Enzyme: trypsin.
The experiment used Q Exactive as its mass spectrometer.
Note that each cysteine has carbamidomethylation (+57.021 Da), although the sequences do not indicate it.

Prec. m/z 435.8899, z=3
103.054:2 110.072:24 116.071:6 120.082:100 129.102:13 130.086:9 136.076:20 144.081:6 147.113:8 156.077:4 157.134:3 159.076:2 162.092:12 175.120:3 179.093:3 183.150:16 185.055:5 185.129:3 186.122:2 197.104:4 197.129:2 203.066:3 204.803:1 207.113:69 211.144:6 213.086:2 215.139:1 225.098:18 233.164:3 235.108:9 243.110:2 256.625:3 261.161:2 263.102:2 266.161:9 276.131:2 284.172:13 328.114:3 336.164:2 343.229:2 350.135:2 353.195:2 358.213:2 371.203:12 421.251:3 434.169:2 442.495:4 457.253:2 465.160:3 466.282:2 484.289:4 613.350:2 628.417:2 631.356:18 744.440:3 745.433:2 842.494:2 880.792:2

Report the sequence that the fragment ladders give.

Precursor at m/z 435.8899 and 3+, hence neutral mass 1304.648 Da.

We read the y series from the C-terminus, starting from water plus a proton (19.018):
y1 147.113: +128.095 = K
y2 284.172: +137.059 = H
y3 371.203: +87.031 = S
y4 484.289: +113.086 = L/I
y5 631.356: +147.067 = F
y6 744.440: +113.084 = L/I
Final y -> MH+: 561.22 = a gap, left open

b series, read from the N-terminus, beginning at a proton (1.007):
b2 235.108: +234.101 = tentatively A + Y, or F + S, or H + P, order unknown
b3 350.135: +115.027 = D
b4 465.160: +115.025 = D

From b 465.160, y 744.440 and the neutral mass: 97.06 = P

From these steps alone: [234.101 Da]DDPLFLSHK. L stands for leucine or isoleucine, which have the same mass.

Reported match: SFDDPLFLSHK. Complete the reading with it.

234.101 Da is SF, whose residues add up to 234.100.
The whole peptide comes to 1304.640 Da, against 1304.648 measured.

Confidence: confident
Matched peaks:
- y1, 147.113
- y2, 284.172
- y3, 371.203
- y4, 484.289
- y5, 631.356
- y6, 744.440
- y7^2+, 421.251
- b2, 235.108
- b3, 350.135
- b4, 465.160
- y1-18, 129.102
- y1-17, 130.086
- y2-18, 266.161
- y3-18, 353.195
- y4-18, 466.282
- y5-18, 613.350
- a2, 207.113
- PL-28 internal, 183.150
- SH-28 internal, 197.104
- PL internal, 211.144
- DP internal, 213.086
- SH internal, 225.098
- LF-28 internal, 233.164
- LF internal, 261.161
- FD internal, 263.102
- DDP internal, 328.114
- PLF internal, 358.213
- immonium H, 110.072
- immonium F, 120.082